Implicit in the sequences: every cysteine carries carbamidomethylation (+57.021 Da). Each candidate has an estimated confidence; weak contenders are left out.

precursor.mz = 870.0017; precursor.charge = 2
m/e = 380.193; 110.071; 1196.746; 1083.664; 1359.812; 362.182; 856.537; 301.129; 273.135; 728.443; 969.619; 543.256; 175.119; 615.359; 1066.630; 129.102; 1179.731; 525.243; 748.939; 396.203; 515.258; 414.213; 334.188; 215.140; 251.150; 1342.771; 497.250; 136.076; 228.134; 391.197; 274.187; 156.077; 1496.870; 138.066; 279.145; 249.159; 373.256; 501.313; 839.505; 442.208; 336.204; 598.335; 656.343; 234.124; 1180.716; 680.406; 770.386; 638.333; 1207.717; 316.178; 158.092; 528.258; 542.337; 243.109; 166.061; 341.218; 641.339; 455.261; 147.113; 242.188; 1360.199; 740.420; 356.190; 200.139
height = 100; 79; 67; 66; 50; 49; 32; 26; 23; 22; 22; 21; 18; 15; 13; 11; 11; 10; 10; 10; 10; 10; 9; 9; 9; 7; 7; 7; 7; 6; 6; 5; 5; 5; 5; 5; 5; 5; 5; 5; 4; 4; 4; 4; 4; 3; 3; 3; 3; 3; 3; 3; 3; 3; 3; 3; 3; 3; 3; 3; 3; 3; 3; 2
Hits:
  ELHYINLKLNQVVR 0.99
Mods: none
Mass error: -0.1 ppm
Intensity explained: 89%
Precursor neutral mass: 1737.989 Da
Order not shown by the fragments: E1-L2
Ions assigned:
110.07	Imm-H
136.08	Imm-Y
158.09	y1-NH3
175.12	y1
200.14	IN-CO internal
215.14	a2
228.13	IN internal
242.19	LK internal
243.11	NQ internal
251.15	LH internal
273.14	HY-CO internal
274.19	y2
301.13	HY internal
341.22	INL internal
356.19	LNQ internal
362.18	b3-H2O
373.26	y3
380.19	b3
391.20	YIN internal
414.21	LHY internal
455.26	LNQV internal
501.31	y4
515.26	a4
525.24	b4-H2O
528.26	HYIN internal
542.34	y9^2+
543.26	b4
598.34	y5-NH3
615.36	y5
638.33	b5-H2O
656.34	b5
680.41	y11^2+
728.44	y6
740.42	y12-NH3^2+
748.94	y12^2+
770.39	b6
839.51	y7-NH3
856.54	y7
969.62	y8
1066.63	y9-NH3
1083.66	y9
1179.73	y10-NH3
1196.75	y10
1359.81	y11
1496.87	y12

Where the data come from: Sample conditions: run type: standard. Fragmentation: HCD. Material: synthetic peptides.